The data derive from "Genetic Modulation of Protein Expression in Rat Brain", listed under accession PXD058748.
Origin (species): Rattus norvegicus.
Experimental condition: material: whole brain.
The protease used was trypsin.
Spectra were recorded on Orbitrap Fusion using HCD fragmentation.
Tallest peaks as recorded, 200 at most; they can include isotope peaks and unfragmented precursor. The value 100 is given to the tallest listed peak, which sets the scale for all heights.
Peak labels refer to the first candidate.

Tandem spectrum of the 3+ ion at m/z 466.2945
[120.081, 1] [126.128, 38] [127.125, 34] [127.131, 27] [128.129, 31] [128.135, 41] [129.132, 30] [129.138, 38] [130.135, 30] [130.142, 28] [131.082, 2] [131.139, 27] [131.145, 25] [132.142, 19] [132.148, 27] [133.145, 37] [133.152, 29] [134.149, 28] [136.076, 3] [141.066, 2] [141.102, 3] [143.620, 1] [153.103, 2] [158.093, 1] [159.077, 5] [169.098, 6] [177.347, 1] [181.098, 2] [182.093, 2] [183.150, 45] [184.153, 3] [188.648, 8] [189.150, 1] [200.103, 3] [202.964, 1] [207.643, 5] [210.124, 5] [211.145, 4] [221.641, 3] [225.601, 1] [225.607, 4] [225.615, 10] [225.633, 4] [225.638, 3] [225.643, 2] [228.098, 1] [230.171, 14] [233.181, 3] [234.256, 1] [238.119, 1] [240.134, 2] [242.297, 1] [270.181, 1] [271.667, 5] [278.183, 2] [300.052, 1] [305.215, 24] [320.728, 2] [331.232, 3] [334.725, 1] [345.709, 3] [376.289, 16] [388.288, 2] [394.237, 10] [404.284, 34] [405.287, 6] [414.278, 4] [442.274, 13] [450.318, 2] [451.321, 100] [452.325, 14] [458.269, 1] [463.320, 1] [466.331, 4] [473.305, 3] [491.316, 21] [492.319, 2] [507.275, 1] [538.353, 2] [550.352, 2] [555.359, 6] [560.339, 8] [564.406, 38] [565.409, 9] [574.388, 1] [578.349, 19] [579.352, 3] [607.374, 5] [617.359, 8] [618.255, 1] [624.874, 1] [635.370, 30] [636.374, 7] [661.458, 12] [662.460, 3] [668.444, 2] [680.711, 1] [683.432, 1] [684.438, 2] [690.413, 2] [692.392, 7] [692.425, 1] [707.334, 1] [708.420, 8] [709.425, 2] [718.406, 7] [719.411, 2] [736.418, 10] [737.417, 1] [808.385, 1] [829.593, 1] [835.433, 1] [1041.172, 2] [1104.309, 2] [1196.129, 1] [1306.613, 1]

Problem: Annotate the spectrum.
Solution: 451.321 is y1 | 564.406 is y2 | 661.458 is y3 | 331.232 is y3++ | 404.284 is b1 | 491.316 is b2 | 578.349 is b3 | 635.370 is b4 | 736.418 is b5 | 473.305 is b2-H2O | 560.339 is b3-H2O | 617.359 is b4-H2O | 718.406 is b5-H2O | 376.289 is a1 | 463.320 is a2 | 550.352 is a3 | 607.374 is a4 | 708.420 is a5 | 131.082 is int(GT-CO) | 141.066 is int(GT-H2O) | 159.077 is int(GT) | 183.150 is int(PI-CO) | 211.145 is int(PI) | 305.215 is intact tag | 126.128 is tag reporter | 127.125 is tag reporter | 127.131 is tag reporter | 128.129 is tag reporter | 128.135 is tag reporter | 129.132 is tag reporter | 129.138 is tag reporter | 130.135 is tag reporter | 130.142 is tag reporter | 131.139 is tag reporter | 131.145 is tag reporter | 132.142 is tag reporter | 132.148 is tag reporter | 133.145 is tag reporter | 133.152 is tag reporter | 134.149 is tag reporter | 184.153 is int(PI-CO) iso1 | 405.287 is b1 iso1 | 452.325 is y1 iso1 | 492.319 is b2 iso1 | 565.409 is y2 iso1 | 579.352 is b3 iso1 | 636.374 is b4 iso1 | 662.460 is y3 iso1 | 709.425 is a5 iso1 | 719.411 is b5-H2O iso1 | 737.417 is b5 iso1

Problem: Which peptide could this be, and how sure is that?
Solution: {"[TMTpro]-VSSGTPIK[TMTpro]": "99%"}